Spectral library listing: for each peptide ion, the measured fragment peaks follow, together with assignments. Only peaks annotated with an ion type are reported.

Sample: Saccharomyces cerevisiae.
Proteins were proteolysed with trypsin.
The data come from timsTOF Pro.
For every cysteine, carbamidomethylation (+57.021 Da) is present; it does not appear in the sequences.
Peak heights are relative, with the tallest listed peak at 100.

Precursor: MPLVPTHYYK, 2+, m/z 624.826
peak(229.099, 3.3) [b2]
peak(310.174, 2.0) [y2]
peak(310.214, 3.2) [internal PLV]
peak(342.184, 48.7) [b3]
peak(356.182, 1.5) [y5++]
peak(413.257, 16.8) [a4]
peak(441.253, 16.5) [b4]
peak(464.194, 2.7) [internal HYY]
peak(473.240, 3.8) [y3]
peak(499.226, 9.8) [internal PTHY]
peak(551.775, 1.4) [b9++]
peak(610.297, 12.8) [y4]
peak(615.811, 3.6) [precursor-H2O++]
peak(662.290, 8.7) [internal PTHYY]
peak(711.342, 10.2) [y5]
peak(776.409, 1.7) [b7]
peak(790.384, 2.4) [y6-H2O]
peak(791.385, 4.7) [y6-NH3]
peak(808.396, 100.0) [y6]
peak(889.457, 2.8) [y7-H2O]
peak(907.462, 21.3) [y7]
peak(939.463, 4.2) [b8]
peak(1002.535, 1.5) [y8-H2O]
peak(1020.552, 7.2) [y8]
peak(1117.603, 55.4) [y9]
peak(1248.641, 61.2) [precursor]
Match probability: 99%